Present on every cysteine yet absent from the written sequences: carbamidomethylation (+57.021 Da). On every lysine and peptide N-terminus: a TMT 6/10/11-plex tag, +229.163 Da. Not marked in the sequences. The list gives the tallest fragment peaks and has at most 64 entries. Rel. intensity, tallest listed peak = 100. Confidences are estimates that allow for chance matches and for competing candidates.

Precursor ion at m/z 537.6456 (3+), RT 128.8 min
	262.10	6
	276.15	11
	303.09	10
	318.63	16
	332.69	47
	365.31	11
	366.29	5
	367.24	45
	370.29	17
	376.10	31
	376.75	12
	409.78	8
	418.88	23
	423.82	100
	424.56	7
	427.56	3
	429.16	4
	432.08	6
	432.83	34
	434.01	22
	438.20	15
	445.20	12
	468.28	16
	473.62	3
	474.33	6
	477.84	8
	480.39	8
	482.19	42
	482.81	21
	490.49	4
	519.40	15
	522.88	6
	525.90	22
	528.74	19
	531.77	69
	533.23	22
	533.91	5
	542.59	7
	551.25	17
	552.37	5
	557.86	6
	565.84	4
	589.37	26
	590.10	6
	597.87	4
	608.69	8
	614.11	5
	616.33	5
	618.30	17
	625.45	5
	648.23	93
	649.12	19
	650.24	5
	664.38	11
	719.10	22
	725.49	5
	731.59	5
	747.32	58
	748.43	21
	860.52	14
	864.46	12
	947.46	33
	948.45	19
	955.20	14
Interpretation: AHLLSLVDVMQR (confident)
Modifications: only the fixed ones | Theoretical neutral mass: 1609.9177 Da | Backbone bonds with an ion: 10 of 11 | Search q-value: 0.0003 | Precursor neutral mass: 1609.915 Da
Peak identities: 276.15 = b3++ | 303.09 = y2 | 332.69 = b4++ | 365.31 = y6-H2O++ | 376.10 = b5++ | 423.82 = b6-H2O++ | 432.83 = b6++ | 438.20 = b2 | 474.33 = y8++ | 482.19 = b7++ | 531.77 = p-H2O+++ | 533.23 = y4 | 551.25 = b3 | 552.37 = b3 iso1 | 589.37 = b9++ | 648.23 = y5 | 649.12 = y5 iso1 | 664.38 = b4 | 719.10 = b11++ | 747.32 = y6 | 748.43 = y6 iso1 | 860.52 = y7 | 864.46 = b6 | 947.46 = y8 | 948.45 = y8 iso1

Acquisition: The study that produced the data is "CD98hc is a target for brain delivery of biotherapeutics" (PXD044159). Organism of origin: Homo sapiens. Digest: trypsin. For these measurements the instrument was Orbitrap Fusion and fragmentation was done by CID. The fragment scans are low resolution (about ±0.5 m/z).